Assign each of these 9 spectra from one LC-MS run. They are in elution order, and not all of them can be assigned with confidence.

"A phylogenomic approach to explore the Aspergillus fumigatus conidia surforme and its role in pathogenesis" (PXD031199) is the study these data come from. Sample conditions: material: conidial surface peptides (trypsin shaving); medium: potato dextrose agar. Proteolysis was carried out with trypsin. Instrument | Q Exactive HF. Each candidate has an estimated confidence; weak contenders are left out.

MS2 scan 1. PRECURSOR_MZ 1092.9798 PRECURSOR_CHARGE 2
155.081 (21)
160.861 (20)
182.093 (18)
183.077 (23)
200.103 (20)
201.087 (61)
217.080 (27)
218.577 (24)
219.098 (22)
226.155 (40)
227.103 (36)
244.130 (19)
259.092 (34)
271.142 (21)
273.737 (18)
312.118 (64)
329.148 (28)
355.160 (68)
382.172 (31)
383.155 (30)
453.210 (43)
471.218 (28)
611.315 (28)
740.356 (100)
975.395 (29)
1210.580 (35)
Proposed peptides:
1) QAEAAPKQEQEPEQGSEEAE [90%]
Share of listed intensity explained: 83%
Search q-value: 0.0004
Peak assignments: 219.098 [y2], 975.395 [y9], 200.103 [b2], 329.148 [b3], 471.218 [b5], 1210.580 [b11], 201.087 [y2-H2O], 182.093 [b2-H2O], 183.077 [b2-NH3], 312.118 [b3-NH3], 382.172 [b4-H2O], 383.155 [b4-NH3], 453.210 [b5-H2O], 226.155 [PK internal], 227.103 [EP internal], 259.092 [EE internal], 355.160 [QEP internal], 611.315 [PKQEQ internal], 740.356 [PKQEQE internal]

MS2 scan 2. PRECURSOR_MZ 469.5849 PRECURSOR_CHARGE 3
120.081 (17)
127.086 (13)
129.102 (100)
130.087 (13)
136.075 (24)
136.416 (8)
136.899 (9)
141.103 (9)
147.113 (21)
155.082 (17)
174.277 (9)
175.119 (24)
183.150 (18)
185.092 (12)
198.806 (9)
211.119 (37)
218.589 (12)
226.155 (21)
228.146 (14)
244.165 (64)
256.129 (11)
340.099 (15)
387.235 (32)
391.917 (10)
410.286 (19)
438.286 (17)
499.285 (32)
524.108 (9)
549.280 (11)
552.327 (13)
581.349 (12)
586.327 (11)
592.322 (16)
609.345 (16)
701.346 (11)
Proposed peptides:
1) ARPINGPDSPGTPK [99%]
Share of listed intensity explained: 62%
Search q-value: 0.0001
Peak assignments: 147.113 [y1], 244.165 [y2], 499.285 [y5], 586.327 [y6], 701.346 [y7], 228.146 [b2], 438.286 [b4], 552.327 [b5], 609.345 [b6], 129.102 [y1-H2O], 130.087 [y1-NH3], 226.155 [y2-H2O], 211.119 [b2-NH3], 592.322 [b6-NH3], 410.286 [a4], 581.349 [a6], 256.129 [PGT internal]

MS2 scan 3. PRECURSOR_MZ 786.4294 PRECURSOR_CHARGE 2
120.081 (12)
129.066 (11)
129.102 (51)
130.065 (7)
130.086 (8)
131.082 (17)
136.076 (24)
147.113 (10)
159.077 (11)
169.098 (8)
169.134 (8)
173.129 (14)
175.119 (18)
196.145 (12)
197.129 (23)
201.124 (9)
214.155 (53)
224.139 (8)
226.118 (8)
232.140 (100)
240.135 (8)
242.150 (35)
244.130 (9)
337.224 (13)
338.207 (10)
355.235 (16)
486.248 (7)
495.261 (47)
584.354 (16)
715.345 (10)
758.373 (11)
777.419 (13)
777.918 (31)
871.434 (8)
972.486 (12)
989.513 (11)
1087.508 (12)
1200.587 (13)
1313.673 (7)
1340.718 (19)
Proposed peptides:
1) QIILDTGVTQRDGR [40%]
Peak assignments: 175.119 [y1], 232.140 [y2], 989.513 [y9], 495.261 [y9++], 242.150 [b2], 355.235 [b3], 1340.718 [b12], 486.248 [y4-NH3], 715.345 [y6-NH3], 871.434 [y8-NH3], 972.486 [y9-NH3], 1087.508 [y10-NH3], 1200.587 [y11-NH3], 1313.673 [y12-NH3], 224.139 [b2-H2O], 337.224 [b3-H2O], 338.207 [b3-NH3], 214.155 [a2], 777.419 [p-H2O++], 777.918 [p-NH3++], 131.082 [TG-CO internal], 159.077 [TG internal], 173.129 [VT-CO internal], 201.124 [VT internal]

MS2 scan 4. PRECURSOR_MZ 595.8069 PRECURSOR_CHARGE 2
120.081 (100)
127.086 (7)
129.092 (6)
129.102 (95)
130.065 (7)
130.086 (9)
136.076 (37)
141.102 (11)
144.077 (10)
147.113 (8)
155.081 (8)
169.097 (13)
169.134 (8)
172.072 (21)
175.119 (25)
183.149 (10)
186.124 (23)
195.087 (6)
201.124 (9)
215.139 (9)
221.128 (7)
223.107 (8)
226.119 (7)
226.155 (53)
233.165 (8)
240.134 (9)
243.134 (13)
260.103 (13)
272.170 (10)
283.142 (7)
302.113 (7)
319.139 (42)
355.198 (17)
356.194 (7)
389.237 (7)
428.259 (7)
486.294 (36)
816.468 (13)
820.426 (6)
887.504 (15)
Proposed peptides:
1) NGFVESAPKEL [75%]
Peak assignments: 389.237 [y3], 486.294 [y4], 172.072 [b2], 319.139 [b3], 243.134 [y2-H2O], 302.113 [b3-NH3], 144.077 [a2], 355.198 [PKE internal], 120.081 [imm F]

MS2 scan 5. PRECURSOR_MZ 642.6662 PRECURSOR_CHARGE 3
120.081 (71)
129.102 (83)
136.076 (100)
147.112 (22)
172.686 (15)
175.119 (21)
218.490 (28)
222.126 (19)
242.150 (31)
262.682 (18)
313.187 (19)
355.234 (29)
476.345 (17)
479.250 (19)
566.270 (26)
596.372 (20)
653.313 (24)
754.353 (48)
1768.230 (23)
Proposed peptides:
1) LLQLAGVQDAYTSSSGSTK [90%]
Share of listed intensity explained: 67%
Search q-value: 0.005
Peak assignments: 147.112 [y1], 479.250 [y5], 566.270 [y6], 653.313 [y7], 754.353 [y8], 355.234 [b3], 596.372 [b6], 129.102 [y1-H2O], 242.150 [LQ internal], 313.187 [QLA internal], 136.076 [imm Y]

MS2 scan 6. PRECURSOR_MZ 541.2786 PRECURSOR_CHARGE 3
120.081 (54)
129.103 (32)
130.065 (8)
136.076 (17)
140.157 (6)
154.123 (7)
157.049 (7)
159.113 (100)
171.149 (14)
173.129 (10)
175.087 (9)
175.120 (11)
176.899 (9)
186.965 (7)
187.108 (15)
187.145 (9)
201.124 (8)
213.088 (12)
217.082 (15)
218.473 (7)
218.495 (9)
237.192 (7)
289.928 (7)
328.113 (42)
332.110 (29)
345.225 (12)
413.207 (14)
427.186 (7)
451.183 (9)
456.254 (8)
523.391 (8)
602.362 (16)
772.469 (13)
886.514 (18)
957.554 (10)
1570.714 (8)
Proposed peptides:
1) SVTDDFANGIKEGLR [99%]
Share of listed intensity explained: 56%
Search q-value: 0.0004
Peak assignments: 175.120 [y1], 345.225 [y3], 602.362 [y5], 772.469 [y7], 886.514 [y8], 957.554 [y9], 187.108 [b2], 456.254 [y4-H2O], 159.113 [a2], 173.129 [VT-CO internal], 201.124 [VT internal], 217.082 [TD internal], 332.110 [TDD internal], 120.081 [imm F]

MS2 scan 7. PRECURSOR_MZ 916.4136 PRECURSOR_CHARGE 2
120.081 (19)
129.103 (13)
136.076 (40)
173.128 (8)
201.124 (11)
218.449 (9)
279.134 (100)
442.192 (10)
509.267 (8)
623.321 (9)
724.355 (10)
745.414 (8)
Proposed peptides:
1) SLPPSNLNTFDGM[Oxidation]YPY [60%]
Peak assignments: 279.134 [y2], 442.192 [y3], 201.124 [b2], 173.128 [a2], 120.081 [imm F], 136.076 [imm Y]

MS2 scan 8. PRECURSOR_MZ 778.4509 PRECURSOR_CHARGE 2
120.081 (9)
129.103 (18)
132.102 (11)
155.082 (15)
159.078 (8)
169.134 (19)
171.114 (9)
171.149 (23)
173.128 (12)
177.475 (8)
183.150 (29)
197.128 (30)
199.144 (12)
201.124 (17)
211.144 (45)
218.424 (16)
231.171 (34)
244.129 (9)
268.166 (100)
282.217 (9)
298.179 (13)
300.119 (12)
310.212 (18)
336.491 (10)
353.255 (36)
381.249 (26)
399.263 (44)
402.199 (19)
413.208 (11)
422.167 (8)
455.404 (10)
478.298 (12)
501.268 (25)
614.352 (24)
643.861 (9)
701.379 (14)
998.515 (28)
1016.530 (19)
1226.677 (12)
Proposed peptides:
1) SAKDVLSIDSPLVVL [99%]
Share of listed intensity explained: 30%
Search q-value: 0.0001
Peak assignments: 132.102 [y1], 231.171 [y2], 159.078 [b2], 402.199 [b4], 501.268 [b5], 614.352 [b6], 701.379 [b7], 1016.530 [b10], 1226.677 [b12], 998.515 [b10-H2O], 298.179 [SPL internal], 300.119 [DSP internal], 310.212 [PLV internal]

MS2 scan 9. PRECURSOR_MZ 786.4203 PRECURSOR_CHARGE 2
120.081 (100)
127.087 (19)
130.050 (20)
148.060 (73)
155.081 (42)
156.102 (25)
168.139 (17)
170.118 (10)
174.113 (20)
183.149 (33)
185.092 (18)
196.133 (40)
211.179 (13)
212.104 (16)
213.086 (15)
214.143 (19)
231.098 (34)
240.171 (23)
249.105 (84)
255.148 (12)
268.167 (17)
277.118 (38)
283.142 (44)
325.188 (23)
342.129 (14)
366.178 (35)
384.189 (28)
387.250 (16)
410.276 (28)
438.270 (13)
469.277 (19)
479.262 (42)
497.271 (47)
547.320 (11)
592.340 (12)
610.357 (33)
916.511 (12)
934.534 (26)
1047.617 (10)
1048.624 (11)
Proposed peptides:
1) GIGPIPGGATLIFETE [90%]
Share of listed intensity explained: 54%
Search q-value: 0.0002
Peak assignments: 148.060 [y1], 249.105 [y2], 325.188 [b4], 438.270 [b5], 592.340 [b7], 934.534 [b11], 1047.617 [b12], 130.050 [y1-H2O], 231.098 [y2-H2O], 916.511 [b11-H2O], 410.276 [a5], 212.104 [PGG internal], 268.167 [IGP internal], 283.142 [PGGA internal], 384.189 [PGGAT internal], 497.271 [PGGATL internal], 120.081 [imm F], 1048.624 [b12 M+1]